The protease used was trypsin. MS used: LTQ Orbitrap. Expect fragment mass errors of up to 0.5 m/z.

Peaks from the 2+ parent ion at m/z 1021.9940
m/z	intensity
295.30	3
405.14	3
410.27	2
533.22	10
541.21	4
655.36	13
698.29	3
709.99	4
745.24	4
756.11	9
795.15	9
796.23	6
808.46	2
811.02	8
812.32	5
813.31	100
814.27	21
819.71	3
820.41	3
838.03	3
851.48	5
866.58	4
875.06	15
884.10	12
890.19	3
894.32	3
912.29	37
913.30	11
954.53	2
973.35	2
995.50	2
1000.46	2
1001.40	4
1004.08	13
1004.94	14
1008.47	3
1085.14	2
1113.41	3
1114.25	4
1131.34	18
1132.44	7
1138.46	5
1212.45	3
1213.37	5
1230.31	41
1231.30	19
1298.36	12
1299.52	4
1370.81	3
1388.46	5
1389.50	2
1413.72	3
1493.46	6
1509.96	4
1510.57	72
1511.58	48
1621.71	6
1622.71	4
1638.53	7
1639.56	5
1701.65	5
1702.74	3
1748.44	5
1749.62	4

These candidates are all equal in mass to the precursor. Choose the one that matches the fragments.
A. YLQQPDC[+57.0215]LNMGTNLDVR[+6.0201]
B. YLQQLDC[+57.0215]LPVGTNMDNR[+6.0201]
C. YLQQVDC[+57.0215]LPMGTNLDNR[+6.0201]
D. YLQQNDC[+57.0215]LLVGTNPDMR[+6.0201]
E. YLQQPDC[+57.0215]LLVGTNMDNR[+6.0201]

Option: E; peptide: YLQQPDC[+57.0215]LLVGTNMDNR[+6.0201].

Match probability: 0.99
Assigned peaks: 410.27 (y3) | 541.21 (y4) | 655.36 (y5) | 756.11 (y6) | 813.31 (y7) | 912.29 (y8) | 1138.46 (y10) | 1298.36 (y11) | 1510.57 (y13) | 1638.53 (y14) | 819.71 (y14++) | 884.10 (y15++) | 405.14 (b3) | 533.22 (b4) | 745.24 (b6) | 1131.34 (b9) | 1230.31 (b10) | 1388.46 (b12) | 795.15 (y7-H2O) | 894.32 (y8-H2O) | 1008.47 (y9-NH3) | 1493.46 (y13-NH3) | 1621.71 (y14-NH3) | 811.02 (y14-H2O++) | 1000.46 (b8-H2O) | 1001.40 (b8-NH3) | 1113.41 (b9-H2O) | 1114.25 (b9-NH3) | 1212.45 (b10-H2O) | 1213.37 (b10-NH3) | 814.27 (y7 M+1) | 913.30 (y8 M+1) | 1132.44 (b9 M+1) | 1231.30 (b10 M+1) | 1299.52 (y11 M+1) | 1389.50 (b12 M+1) | 1511.58 (y13 M+1) | 1622.71 (y14-NH3 M+1) | 1639.56 (y14 M+1)